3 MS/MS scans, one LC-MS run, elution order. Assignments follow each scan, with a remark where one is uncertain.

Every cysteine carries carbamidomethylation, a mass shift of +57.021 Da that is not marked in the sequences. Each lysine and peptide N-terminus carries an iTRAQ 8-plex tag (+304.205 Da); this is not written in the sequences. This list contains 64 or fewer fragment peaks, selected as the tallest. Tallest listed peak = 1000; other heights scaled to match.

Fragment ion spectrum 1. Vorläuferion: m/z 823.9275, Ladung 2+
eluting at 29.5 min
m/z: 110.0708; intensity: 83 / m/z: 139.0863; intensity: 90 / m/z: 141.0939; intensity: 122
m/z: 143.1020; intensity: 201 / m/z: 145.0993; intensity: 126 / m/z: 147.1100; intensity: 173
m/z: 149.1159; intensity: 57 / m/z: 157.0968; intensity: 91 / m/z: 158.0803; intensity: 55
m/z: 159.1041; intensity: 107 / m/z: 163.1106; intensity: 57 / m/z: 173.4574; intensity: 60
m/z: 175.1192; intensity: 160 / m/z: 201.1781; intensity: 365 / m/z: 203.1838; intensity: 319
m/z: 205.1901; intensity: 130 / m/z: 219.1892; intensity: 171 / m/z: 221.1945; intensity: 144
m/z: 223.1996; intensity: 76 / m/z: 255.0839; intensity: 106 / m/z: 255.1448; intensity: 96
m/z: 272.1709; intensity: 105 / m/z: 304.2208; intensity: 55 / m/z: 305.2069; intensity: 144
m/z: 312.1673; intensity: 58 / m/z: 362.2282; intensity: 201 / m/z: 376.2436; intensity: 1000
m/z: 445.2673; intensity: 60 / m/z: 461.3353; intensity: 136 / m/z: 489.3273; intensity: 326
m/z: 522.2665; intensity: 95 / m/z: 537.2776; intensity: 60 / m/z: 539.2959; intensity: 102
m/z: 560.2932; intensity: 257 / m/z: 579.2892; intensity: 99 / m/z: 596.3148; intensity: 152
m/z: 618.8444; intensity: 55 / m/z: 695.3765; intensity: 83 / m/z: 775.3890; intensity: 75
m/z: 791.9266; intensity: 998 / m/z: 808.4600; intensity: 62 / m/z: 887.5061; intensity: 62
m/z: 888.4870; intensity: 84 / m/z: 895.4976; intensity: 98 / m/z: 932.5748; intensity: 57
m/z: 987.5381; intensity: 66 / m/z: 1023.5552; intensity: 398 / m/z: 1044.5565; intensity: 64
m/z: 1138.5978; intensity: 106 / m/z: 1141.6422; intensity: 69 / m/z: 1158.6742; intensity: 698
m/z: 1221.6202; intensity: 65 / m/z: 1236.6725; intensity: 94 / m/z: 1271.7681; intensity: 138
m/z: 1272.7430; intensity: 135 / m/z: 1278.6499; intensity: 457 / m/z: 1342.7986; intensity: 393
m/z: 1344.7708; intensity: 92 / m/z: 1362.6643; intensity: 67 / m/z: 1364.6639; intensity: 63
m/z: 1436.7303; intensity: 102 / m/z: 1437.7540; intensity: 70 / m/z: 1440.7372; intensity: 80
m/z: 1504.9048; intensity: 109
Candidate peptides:
* GM[Oxidation]DGASIVGPP[Oxidation]GPR: 70%
* GM[Oxidation]DGASIVGP[Oxidation]PGPR: 5%
These differ only in where the modification sits.
Precursor neutral mass: 1645.840 Da
Peak identities, taking the likeliest candidate:
m/z: 110.0708; intensity: 83; assignment: ? / m/z: 139.0863; intensity: 90; assignment: ? / m/z: 141.0939; intensity: 122; assignment: ?
m/z: 143.1020; intensity: 201; assignment: ? / m/z: 145.0993; intensity: 126; assignment: ? / m/z: 147.1100; intensity: 173; assignment: ?
m/z: 149.1159; intensity: 57; assignment: ? / m/z: 157.0968; intensity: 91; assignment: ? / m/z: 158.0803; intensity: 55; assignment: ?
m/z: 159.1041; intensity: 107; assignment: ? / m/z: 163.1106; intensity: 57; assignment: ? / m/z: 173.4574; intensity: 60; assignment: ?
m/z: 175.1192; intensity: 160; assignment: y1 / m/z: 201.1781; intensity: 365; assignment: ? / m/z: 203.1838; intensity: 319; assignment: ?
m/z: 205.1901; intensity: 130; assignment: ? / m/z: 219.1892; intensity: 171; assignment: ? / m/z: 221.1945; intensity: 144; assignment: ?
m/z: 223.1996; intensity: 76; assignment: ? / m/z: 255.0839; intensity: 106; assignment: ? / m/z: 255.1448; intensity: 96; assignment: y2-NH3
m/z: 272.1709; intensity: 105; assignment: y2 / m/z: 304.2208; intensity: 55; assignment: ? / m/z: 305.2069; intensity: 144; assignment: ?
m/z: 312.1673; intensity: 58; assignment: y3-NH3 / m/z: 362.2282; intensity: 201; assignment: b1 / m/z: 376.2436; intensity: 1000; assignment: ?
m/z: 445.2673; intensity: 60; assignment: b2-CH4SO / m/z: 461.3353; intensity: 136; assignment: ? / m/z: 489.3273; intensity: 326; assignment: ?
m/z: 522.2665; intensity: 95; assignment: y5-NH3 / m/z: 537.2776; intensity: 60; assignment: ? / m/z: 539.2959; intensity: 102; assignment: y5
m/z: 560.2932; intensity: 257; assignment: b3-CH4SO / m/z: 579.2892; intensity: 99; assignment: y6-NH3 / m/z: 596.3148; intensity: 152; assignment: y6
m/z: 618.8444; intensity: 55; assignment: ? / m/z: 695.3765; intensity: 83; assignment: y7 / m/z: 775.3890; intensity: 75; assignment: b6-CH4SO
m/z: 791.9266; intensity: 998; assignment: precursor-CH4SO++ / m/z: 808.4600; intensity: 62; assignment: y8 / m/z: 887.5061; intensity: 62; assignment: ?
m/z: 888.4870; intensity: 84; assignment: ? / m/z: 895.4976; intensity: 98; assignment: y9 / m/z: 932.5748; intensity: 57; assignment: ?
m/z: 987.5381; intensity: 66; assignment: b8-CH4SO / m/z: 1023.5552; intensity: 398; assignment: y11 / m/z: 1044.5565; intensity: 64; assignment: b9-CH4SO
m/z: 1138.5978; intensity: 106; assignment: y12 / m/z: 1141.6422; intensity: 69; assignment: ? / m/z: 1158.6742; intensity: 698; assignment: ?
m/z: 1221.6202; intensity: 65; assignment: y13-CH4SO / m/z: 1236.6725; intensity: 94; assignment: ? / m/z: 1271.7681; intensity: 138; assignment: ?
m/z: 1272.7430; intensity: 135; assignment: ? / m/z: 1278.6499; intensity: 457; assignment: ? / m/z: 1342.7986; intensity: 393; assignment: ?
m/z: 1344.7708; intensity: 92; assignment: ? / m/z: 1362.6643; intensity: 67; assignment: ? / m/z: 1364.6639; intensity: 63; assignment: ?
m/z: 1436.7303; intensity: 102; assignment: ? / m/z: 1437.7540; intensity: 70; assignment: ? / m/z: 1440.7372; intensity: 80; assignment: ?
m/z: 1504.9048; intensity: 109; assignment: ?

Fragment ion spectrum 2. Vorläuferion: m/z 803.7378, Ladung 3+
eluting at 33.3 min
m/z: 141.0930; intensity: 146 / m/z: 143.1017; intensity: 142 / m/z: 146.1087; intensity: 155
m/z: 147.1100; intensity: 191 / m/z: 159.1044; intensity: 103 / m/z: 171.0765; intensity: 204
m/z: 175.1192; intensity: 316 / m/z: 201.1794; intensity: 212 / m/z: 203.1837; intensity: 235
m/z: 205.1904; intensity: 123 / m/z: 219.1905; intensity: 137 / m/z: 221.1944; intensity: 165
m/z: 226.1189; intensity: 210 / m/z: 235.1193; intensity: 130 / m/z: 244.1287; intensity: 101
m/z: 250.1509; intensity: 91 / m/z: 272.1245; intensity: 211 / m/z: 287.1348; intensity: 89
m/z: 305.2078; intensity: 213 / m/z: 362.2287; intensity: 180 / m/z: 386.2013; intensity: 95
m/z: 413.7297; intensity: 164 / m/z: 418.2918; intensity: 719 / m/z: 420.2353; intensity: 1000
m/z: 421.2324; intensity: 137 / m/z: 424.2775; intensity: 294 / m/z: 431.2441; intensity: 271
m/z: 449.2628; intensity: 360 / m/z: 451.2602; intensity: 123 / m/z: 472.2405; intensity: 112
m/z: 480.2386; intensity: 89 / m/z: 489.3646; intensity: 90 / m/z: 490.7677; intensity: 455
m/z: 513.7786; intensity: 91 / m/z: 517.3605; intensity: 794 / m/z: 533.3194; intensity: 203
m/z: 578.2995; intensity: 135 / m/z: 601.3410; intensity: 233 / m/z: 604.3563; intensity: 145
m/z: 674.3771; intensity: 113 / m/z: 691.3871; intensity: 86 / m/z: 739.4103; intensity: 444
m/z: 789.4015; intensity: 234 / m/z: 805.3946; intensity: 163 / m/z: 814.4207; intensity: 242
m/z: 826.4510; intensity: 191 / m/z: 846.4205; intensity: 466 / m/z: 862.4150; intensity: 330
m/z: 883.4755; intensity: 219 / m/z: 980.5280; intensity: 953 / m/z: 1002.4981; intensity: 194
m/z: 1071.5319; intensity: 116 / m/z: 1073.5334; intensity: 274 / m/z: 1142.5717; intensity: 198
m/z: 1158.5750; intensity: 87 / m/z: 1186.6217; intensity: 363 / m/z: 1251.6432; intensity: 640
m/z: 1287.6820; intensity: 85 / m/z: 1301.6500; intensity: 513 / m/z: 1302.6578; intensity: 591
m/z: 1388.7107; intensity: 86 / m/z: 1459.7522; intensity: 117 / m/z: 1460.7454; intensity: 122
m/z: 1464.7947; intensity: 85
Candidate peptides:
* GSPGADGP[Oxidation]AGAP[Oxidation]GTPGPQGIAGQR: 55%
* GSP[Oxidation]GADGPAGAP[Oxidation]GTPGPQGIAGQR: 5%
These differ only in where the modification sits.
Precursor neutral mass: 2408.192 Da
Peak identities, taking the likeliest candidate:
m/z: 141.0930; intensity: 146; assignment: ? / m/z: 143.1017; intensity: 142; assignment: ? / m/z: 146.1087; intensity: 155; assignment: ?
m/z: 147.1100; intensity: 191; assignment: ? / m/z: 159.1044; intensity: 103; assignment: ? / m/z: 171.0765; intensity: 204; assignment: ?
m/z: 175.1192; intensity: 316; assignment: y1 / m/z: 201.1794; intensity: 212; assignment: ? / m/z: 203.1837; intensity: 235; assignment: ?
m/z: 205.1904; intensity: 123; assignment: ? / m/z: 219.1905; intensity: 137; assignment: ? / m/z: 221.1944; intensity: 165; assignment: ?
m/z: 226.1189; intensity: 210; assignment: int. PGA / m/z: 235.1193; intensity: 130; assignment: ? / m/z: 244.1287; intensity: 101; assignment: ?
m/z: 250.1509; intensity: 91; assignment: ? / m/z: 272.1245; intensity: 211; assignment: int. P[Oxidation]GT / m/z: 287.1348; intensity: 89; assignment: ?
m/z: 305.2078; intensity: 213; assignment: ? / m/z: 362.2287; intensity: 180; assignment: b1 / m/z: 386.2013; intensity: 95; assignment: ?
m/z: 413.7297; intensity: 164; assignment: y8++ / m/z: 418.2918; intensity: 719; assignment: ? / m/z: 420.2353; intensity: 1000; assignment: ?
m/z: 421.2324; intensity: 137; assignment: ? / m/z: 424.2775; intensity: 294; assignment: ? / m/z: 431.2441; intensity: 271; assignment: ?
m/z: 449.2628; intensity: 360; assignment: b2 / m/z: 451.2602; intensity: 123; assignment: ? / m/z: 472.2405; intensity: 112; assignment: ?
m/z: 480.2386; intensity: 89; assignment: ? / m/z: 489.3646; intensity: 90; assignment: ? / m/z: 490.7677; intensity: 455; assignment: y10++
m/z: 513.7786; intensity: 91; assignment: ? / m/z: 517.3605; intensity: 794; assignment: ? / m/z: 533.3194; intensity: 203; assignment: ?
m/z: 578.2995; intensity: 135; assignment: ? / m/z: 601.3410; intensity: 233; assignment: y6 / m/z: 604.3563; intensity: 145; assignment: ?
m/z: 674.3771; intensity: 113; assignment: b5 / m/z: 691.3871; intensity: 86; assignment: ? / m/z: 739.4103; intensity: 444; assignment: ?
m/z: 789.4015; intensity: 234; assignment: b6 / m/z: 805.3946; intensity: 163; assignment: ? / m/z: 814.4207; intensity: 242; assignment: ?
m/z: 826.4510; intensity: 191; assignment: y8 / m/z: 846.4205; intensity: 466; assignment: b7 / m/z: 862.4150; intensity: 330; assignment: ?
m/z: 883.4755; intensity: 219; assignment: y9 / m/z: 980.5280; intensity: 953; assignment: y10 / m/z: 1002.4981; intensity: 194; assignment: ?
m/z: 1071.5319; intensity: 116; assignment: ? / m/z: 1073.5334; intensity: 274; assignment: ? / m/z: 1142.5717; intensity: 198; assignment: ?
m/z: 1158.5750; intensity: 87; assignment: b11 / m/z: 1186.6217; intensity: 363; assignment: ? / m/z: 1251.6432; intensity: 640; assignment: y13
m/z: 1287.6820; intensity: 85; assignment: ? / m/z: 1301.6500; intensity: 513; assignment: ? / m/z: 1302.6578; intensity: 591; assignment: ?
m/z: 1388.7107; intensity: 86; assignment: ? / m/z: 1459.7522; intensity: 117; assignment: ? / m/z: 1460.7454; intensity: 122; assignment: ?
m/z: 1464.7947; intensity: 85; assignment: ?

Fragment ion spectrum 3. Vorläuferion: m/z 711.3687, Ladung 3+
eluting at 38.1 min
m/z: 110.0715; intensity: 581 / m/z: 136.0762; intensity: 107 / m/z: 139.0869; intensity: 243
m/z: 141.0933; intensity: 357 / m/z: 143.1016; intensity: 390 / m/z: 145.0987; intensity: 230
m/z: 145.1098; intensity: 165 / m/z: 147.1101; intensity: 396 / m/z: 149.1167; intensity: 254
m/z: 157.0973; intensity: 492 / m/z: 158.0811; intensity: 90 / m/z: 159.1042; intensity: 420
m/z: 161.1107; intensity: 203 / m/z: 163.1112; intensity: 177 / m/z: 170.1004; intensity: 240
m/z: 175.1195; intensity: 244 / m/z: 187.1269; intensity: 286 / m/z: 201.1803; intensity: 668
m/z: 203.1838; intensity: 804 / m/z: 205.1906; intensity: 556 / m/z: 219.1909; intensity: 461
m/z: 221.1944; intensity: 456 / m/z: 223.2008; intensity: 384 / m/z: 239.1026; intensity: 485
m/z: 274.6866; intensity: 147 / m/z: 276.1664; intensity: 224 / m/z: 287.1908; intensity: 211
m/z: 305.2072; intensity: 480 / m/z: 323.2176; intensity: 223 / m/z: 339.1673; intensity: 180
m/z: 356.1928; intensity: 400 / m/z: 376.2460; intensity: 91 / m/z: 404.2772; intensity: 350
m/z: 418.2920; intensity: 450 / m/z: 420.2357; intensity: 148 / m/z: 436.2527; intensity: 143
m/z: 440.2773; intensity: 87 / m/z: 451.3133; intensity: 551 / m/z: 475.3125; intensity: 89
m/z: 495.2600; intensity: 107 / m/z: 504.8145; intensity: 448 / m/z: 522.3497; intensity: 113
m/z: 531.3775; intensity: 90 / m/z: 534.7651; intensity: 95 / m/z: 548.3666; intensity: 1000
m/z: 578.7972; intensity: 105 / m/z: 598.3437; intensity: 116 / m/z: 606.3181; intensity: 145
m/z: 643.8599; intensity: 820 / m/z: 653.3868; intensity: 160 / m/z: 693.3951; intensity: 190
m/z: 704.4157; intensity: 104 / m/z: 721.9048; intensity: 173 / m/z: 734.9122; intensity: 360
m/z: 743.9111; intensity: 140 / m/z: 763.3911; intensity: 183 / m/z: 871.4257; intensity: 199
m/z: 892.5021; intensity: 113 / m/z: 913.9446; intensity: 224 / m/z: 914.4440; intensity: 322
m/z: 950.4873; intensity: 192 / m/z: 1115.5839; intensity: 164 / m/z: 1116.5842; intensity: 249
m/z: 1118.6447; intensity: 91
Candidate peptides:
* WDLAGEQRPSPQGETR selected as M+1: 55%
Precursor neutral mass: 2131.084 Da (M+1 peak)
Peak identities:
m/z: 110.0715; intensity: 581; assignment: ? / m/z: 136.0762; intensity: 107; assignment: ? / m/z: 139.0869; intensity: 243; assignment: ?
m/z: 141.0933; intensity: 357; assignment: ? / m/z: 143.1016; intensity: 390; assignment: ? / m/z: 145.0987; intensity: 230; assignment: ?
m/z: 145.1098; intensity: 165; assignment: ? / m/z: 147.1101; intensity: 396; assignment: ? / m/z: 149.1167; intensity: 254; assignment: ?
m/z: 157.0973; intensity: 492; assignment: ? / m/z: 158.0811; intensity: 90; assignment: ? / m/z: 159.1042; intensity: 420; assignment: ?
m/z: 161.1107; intensity: 203; assignment: ? / m/z: 163.1112; intensity: 177; assignment: ? / m/z: 170.1004; intensity: 240; assignment: ?
m/z: 175.1195; intensity: 244; assignment: y1 / m/z: 187.1269; intensity: 286; assignment: ? / m/z: 201.1803; intensity: 668; assignment: ?
m/z: 203.1838; intensity: 804; assignment: ? / m/z: 205.1906; intensity: 556; assignment: ? / m/z: 219.1909; intensity: 461; assignment: ?
m/z: 221.1944; intensity: 456; assignment: ? / m/z: 223.2008; intensity: 384; assignment: ? / m/z: 239.1026; intensity: 485; assignment: ?
m/z: 274.6866; intensity: 147; assignment: ? / m/z: 276.1664; intensity: 224; assignment: y2 / m/z: 287.1908; intensity: 211; assignment: ?
m/z: 305.2072; intensity: 480; assignment: ? / m/z: 323.2176; intensity: 223; assignment: ? / m/z: 339.1673; intensity: 180; assignment: ?
m/z: 356.1928; intensity: 400; assignment: ? / m/z: 376.2460; intensity: 91; assignment: ? / m/z: 404.2772; intensity: 350; assignment: ?
m/z: 418.2920; intensity: 450; assignment: ? / m/z: 420.2357; intensity: 148; assignment: ? / m/z: 436.2527; intensity: 143; assignment: ?
m/z: 440.2773; intensity: 87; assignment: ? / m/z: 451.3133; intensity: 551; assignment: ? / m/z: 475.3125; intensity: 89; assignment: ?
m/z: 495.2600; intensity: 107; assignment: ? / m/z: 504.8145; intensity: 448; assignment: ? / m/z: 522.3497; intensity: 113; assignment: ?
m/z: 531.3775; intensity: 90; assignment: ? / m/z: 534.7651; intensity: 95; assignment: ? / m/z: 548.3666; intensity: 1000; assignment: ?
m/z: 578.7972; intensity: 105; assignment: ? / m/z: 598.3437; intensity: 116; assignment: ? / m/z: 606.3181; intensity: 145; assignment: b2
m/z: 643.8599; intensity: 820; assignment: ? / m/z: 653.3868; intensity: 160; assignment: ? / m/z: 693.3951; intensity: 190; assignment: ?
m/z: 704.4157; intensity: 104; assignment: ? / m/z: 721.9048; intensity: 173; assignment: ? / m/z: 734.9122; intensity: 360; assignment: ?
m/z: 743.9111; intensity: 140; assignment: ? / m/z: 763.3911; intensity: 183; assignment: y14++ / m/z: 871.4257; intensity: 199; assignment: y8
m/z: 892.5021; intensity: 113; assignment: ? / m/z: 913.9446; intensity: 224; assignment: ? / m/z: 914.4440; intensity: 322; assignment: ?
m/z: 950.4873; intensity: 192; assignment: ? / m/z: 1115.5839; intensity: 164; assignment: ? / m/z: 1116.5842; intensity: 249; assignment: ?
m/z: 1118.6447; intensity: 91; assignment: ?

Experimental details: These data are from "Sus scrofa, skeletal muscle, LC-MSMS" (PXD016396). Organism: Sus scrofa domesticus. Muscle lysed in SDS/urea buffer with PMSF, reduced with TCEP, alkylated with iodoacetamide, trypsin digested, iTRAQ 8-plex labelled, pooled and fractionated; nano-LC-MS/MS on an Orbitrap instrument. The peptides result from digestion with trypsin. MS2 spectra: HCD, acquired on Orbitrap Fusion.